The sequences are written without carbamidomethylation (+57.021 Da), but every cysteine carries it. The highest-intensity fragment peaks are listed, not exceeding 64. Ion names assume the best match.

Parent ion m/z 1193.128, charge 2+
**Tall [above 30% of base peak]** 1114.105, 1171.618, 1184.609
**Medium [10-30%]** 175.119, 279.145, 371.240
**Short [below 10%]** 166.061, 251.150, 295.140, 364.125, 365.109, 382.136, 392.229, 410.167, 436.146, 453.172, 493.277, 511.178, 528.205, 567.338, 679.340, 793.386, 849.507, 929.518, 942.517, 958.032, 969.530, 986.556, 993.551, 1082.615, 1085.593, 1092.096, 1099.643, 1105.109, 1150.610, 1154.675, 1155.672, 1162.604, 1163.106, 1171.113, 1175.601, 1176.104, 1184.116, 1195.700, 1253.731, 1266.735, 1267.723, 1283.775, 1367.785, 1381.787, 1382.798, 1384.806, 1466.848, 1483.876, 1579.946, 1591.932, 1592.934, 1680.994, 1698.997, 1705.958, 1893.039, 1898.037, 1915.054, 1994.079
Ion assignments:
- y(1)+, 175.119
- y(3)+, 371.240
- b(4)-H2O+, 382.136
- b(5)-H2O+, 453.172
- b(6)+, 528.205
- y(5)-NH3+, 567.338
- y(16)++, 849.507
- y(17)++, 929.518
- y(18)++, 958.032
- y(9)-NH3+, 969.530
- y(9)+, 986.556
- y(19)++, 993.551
- y(10)-NH3+, 1082.615
- y(21)++, 1085.593
- y(10)+, 1099.643
- y(22)-H2O++, 1105.109
- y(22)++, 1114.105
- parent-H2O++, 1184.116
- parent-NH3++, 1184.609
- y(11)-NH3+, 1195.700
- y(12)-NH3+, 1266.735
- y(13)-NH3+, 1367.785
- y(13)+, 1384.806
- y(14)-NH3+, 1466.848
- y(14)+, 1483.876
- y(15)-NH3+, 1579.946
- y(16)-NH3+, 1680.994
- y(18)-NH3+, 1898.037
- y(18)+, 1915.054
Top hit: (+43.01)-DGPSAGCTIVTALLSLAMGRPVR (prob. 0.99)
Monoisotopic mass: 2384.2304 Da
Cleavages seen: 12 of 22
From protein: Lon protease homolog, mitochondrial (LONP1, P36776)
Position in protein: 852-874
Neutral mass: 2384.241 Da
Order not fixed by the main ion series: P3-S4, T8-I9, T11-L13, S15-R20, P21-V22

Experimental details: organism=Homo sapiens. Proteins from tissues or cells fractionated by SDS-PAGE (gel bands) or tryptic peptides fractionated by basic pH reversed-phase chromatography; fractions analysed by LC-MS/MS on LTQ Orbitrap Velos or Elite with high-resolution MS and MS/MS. Sample conditions: clinical group: histologically normal; time: fetal; material: testis; extract: basic reversed-phase peptide fractionation; method: basic reversed-phase fractionation, LTQ Orbitrap Elite; fraction: 05. For digestion, trypsin was used. Fragmentation = HCD.